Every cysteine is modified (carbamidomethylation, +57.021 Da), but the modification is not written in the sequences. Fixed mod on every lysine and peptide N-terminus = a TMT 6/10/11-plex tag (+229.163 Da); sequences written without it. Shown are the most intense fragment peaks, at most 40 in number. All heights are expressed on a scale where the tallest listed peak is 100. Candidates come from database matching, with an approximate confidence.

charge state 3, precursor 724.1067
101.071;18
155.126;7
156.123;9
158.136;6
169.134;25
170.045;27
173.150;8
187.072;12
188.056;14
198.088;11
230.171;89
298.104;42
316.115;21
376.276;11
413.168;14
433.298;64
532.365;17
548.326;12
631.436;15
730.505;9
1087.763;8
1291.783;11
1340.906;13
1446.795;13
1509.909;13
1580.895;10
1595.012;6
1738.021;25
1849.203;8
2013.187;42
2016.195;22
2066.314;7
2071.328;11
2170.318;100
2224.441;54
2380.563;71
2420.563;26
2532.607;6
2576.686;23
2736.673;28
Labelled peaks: y1 at 376.276, y2 at 433.298, y3 at 548.326, b7 at 1509.909, b9 at 1738.021, prec at 2170.318, intact tag at 230.171
Suggested sequence: KKFMGTELN[Deamidated]GK
Confidence in the match: medium, 65%
Neutral mass: 2169.298 Da

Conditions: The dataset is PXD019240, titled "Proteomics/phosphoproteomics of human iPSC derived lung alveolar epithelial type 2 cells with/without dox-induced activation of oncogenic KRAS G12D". Sample organism: Homo sapiens. Conditions of this sample: strain: iPSC line with NKX2-1 GFP and SFTPC tdTomato reporters; material: iPSC-derived alveolar epithelial type 2 cells; genotype: doxycycline-inducible KRAS G12D in AAVS1; extract: whole proteome; tmt mix: doxycycline vs vehicle. Peptides were produced with trypsin as the protease. Which instrument? Q Exactive HF-X. These are deconvoluted peaks, so an ion of higher charge, the precursor included, can appear at its 1+ m/z.